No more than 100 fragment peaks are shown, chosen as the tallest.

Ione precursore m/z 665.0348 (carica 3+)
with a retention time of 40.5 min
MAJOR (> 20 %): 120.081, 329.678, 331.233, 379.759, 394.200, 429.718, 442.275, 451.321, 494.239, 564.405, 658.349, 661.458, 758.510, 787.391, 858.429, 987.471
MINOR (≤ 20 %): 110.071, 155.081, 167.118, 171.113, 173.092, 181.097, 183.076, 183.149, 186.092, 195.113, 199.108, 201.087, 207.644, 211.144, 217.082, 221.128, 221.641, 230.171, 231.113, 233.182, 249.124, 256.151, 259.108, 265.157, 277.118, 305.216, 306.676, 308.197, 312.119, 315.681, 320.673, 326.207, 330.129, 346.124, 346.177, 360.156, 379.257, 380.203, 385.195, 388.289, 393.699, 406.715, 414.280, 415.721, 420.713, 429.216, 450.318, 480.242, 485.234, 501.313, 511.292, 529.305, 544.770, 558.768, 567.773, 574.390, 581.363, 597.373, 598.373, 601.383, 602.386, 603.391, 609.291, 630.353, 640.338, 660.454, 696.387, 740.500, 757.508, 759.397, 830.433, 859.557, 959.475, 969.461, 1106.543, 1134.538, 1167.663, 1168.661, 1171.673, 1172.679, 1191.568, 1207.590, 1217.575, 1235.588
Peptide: [TMTpro]-HSEEAEFTPPLK[TMTpro] [99%]
Mods: a TMTpro tag on the N-terminus and a TMTpro tag on K12
Chemical formula: C78[13C]14H143N17[15N]4O27
Bond coverage: 11 of 11
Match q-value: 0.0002
From protein: DNA-directed RNA polymerase I subunit RPA43 (POLR1F, Q3B726)
Protein positions: 315-326
Order taken from the database: none
Assigned peaks:
| m/z | ion |
|---|---|
| 451.321 | y1 |
| 564.405 | y2 |
| 661.458 | y3 |
| 331.233 | y3 2+ |
| 758.510 | y4 |
| 379.759 | y4 2+ |
| 859.557 | y5 |
| 442.275 | b1 |
| 221.641 | b1 2+ |
| 529.305 | b2 |
| 265.157 | b2 2+ |
| 658.349 | b3 |
| 329.678 | b3 2+ |
| 787.391 | b4 |
| 394.200 | b4 2+ |
| 858.429 | b5 |
| 429.718 | b5 2+ |
| 987.471 | b6 |
| 494.239 | b6 2+ |
| 1134.538 | b7 |
| 567.773 | b7 2+ |
| 1235.588 | b8 |
| 740.500 | y4-H2O |
| 511.292 | b2-H2O |
| 256.151 | b2-H2O 2+ |
| 640.338 | b3-H2O |
| 320.673 | b3-H2O 2+ |
| 385.195 | b4-H2O 2+ |
| 420.713 | b5-H2O 2+ |
| 969.461 | b6-H2O |
| 485.234 | b6-H2O 2+ |
| 558.768 | b7-H2O 2+ |
| 1217.575 | b8-H2O |
| 609.291 | b8-H2O 2+ |
| 414.280 | a1 |
| 501.313 | a2 |
| 630.353 | a3 |
| 759.397 | a4 |
| 830.433 | a5 |
| 959.475 | a6 |
| 1106.543 | a7 |
| 1207.590 | a8 |
| 167.118 | PP-CO internal |
| 171.113 | TP-CO internal |
| 173.092 | EA-CO internal |
| 181.097 | TP-H2O internal |
| 183.076 | EA-H2O internal |
| 183.149 | PL-CO internal |
| 195.113 | PP internal |
| 199.108 | TP internal |
| 201.087 | EA internal |
| 211.144 | PL internal |
| 217.082 | SE internal |
| 221.128 | FT-CO internal |
| 231.113 | FT-H2O internal |
| 249.124 | FT internal |
| 259.108 | EF-H2O internal |
| 277.118 | EF internal |
| 308.197 | PPL internal |
| 312.119 | EEA-H2O internal |
| 330.129 | EEA internal |
| 346.124 | SEE internal |
| 346.177 | FTP internal |
| 110.071 | imm H |
| 120.081 | imm F |
| 305.216 | tag ion |

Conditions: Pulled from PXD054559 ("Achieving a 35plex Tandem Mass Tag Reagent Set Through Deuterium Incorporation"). The sample was prepared from Homo sapiens. Recorded for this sample: material: cells. Digested with trypsin. Method used for fragmentation: HCD.